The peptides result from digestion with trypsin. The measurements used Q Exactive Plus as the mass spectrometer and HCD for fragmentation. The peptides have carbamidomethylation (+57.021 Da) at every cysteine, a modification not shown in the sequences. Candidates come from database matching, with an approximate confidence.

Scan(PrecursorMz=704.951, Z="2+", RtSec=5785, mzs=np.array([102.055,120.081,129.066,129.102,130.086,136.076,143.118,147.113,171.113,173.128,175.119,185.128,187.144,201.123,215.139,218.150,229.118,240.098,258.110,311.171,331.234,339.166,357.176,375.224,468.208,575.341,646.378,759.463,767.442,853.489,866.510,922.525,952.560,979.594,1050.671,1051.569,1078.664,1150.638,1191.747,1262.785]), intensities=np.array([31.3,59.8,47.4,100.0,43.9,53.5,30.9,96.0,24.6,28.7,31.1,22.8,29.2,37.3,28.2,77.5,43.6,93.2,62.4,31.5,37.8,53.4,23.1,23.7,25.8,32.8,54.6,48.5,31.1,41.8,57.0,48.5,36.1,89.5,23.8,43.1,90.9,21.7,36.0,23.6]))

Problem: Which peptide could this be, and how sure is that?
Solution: TLALRPDVIVLAK - 99%

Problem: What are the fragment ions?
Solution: 129.102 -> y(1)-H2O, 130.086 -> y(1)-NH3, 147.113 -> y(1), 187.144 -> a(2), 201.123 -> y(2)-NH3, 215.139 -> b(2), 218.150 -> y(2), 331.234 -> y(3), 767.442 -> b(7), 866.510 -> b(8), 979.594 -> b(9), 1050.671 -> a(10), 1078.664 -> b(10), 1191.747 -> b(11), 1262.785 -> b(12)

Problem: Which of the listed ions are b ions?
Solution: b2, b7, b8, b9, b10, b11 and b12.

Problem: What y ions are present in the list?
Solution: y1, y2 and y3.

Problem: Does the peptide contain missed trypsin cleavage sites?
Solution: Missed cleavages: none.